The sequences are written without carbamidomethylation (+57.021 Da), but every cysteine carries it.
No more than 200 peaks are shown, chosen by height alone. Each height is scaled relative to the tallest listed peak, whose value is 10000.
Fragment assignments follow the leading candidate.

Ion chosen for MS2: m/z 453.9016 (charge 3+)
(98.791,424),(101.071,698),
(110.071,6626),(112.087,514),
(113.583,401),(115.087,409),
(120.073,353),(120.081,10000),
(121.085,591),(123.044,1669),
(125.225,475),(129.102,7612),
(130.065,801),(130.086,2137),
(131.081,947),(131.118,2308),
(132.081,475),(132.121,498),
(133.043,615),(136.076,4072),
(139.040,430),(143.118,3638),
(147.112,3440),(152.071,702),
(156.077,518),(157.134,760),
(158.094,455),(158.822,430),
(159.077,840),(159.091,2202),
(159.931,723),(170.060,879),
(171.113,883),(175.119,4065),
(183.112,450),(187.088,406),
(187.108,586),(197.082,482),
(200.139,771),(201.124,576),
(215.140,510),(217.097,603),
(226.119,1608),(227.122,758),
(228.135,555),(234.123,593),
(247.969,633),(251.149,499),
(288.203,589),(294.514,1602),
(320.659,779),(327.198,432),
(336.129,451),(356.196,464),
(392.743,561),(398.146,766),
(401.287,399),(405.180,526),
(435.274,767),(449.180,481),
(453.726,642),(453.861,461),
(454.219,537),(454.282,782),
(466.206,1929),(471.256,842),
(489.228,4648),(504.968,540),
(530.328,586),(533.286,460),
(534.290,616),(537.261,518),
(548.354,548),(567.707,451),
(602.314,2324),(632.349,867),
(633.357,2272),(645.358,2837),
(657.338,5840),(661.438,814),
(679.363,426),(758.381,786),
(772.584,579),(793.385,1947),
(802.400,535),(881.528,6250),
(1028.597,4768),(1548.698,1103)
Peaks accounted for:
147.112	y1
471.256	y4
657.338	y5
758.381	y6
537.261	y9^2
489.228	b5
602.314	b6
129.102	y1-H2O
130.086	y1-NH3
320.659	y5-NH3^2
356.196	b4-H2O
398.146	WD(-18.01)N internal
159.091	imm W
Potential peptides: {"KSASDLTWD(-18.01)NLK": "highly likely"}
Monoisotopic mass: 1358.6830 Da; Backbone bonds with an ion: 6 of 11; From protein: Serotransferrin (TF, P02787); Position in protein: 453-464; Residues whose order the peaks leave open: K1-A3, S4-D5, D9-L11

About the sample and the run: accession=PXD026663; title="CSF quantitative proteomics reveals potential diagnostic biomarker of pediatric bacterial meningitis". The sample under study is from Homo sapiens. Conditions of this sample: material: cerebrospinal fluid. The peptides come from proteins digested with trypsin. Tandem mass spectra were obtained on Q Exactive. Note that fragments of known charge are reported as if singly charged.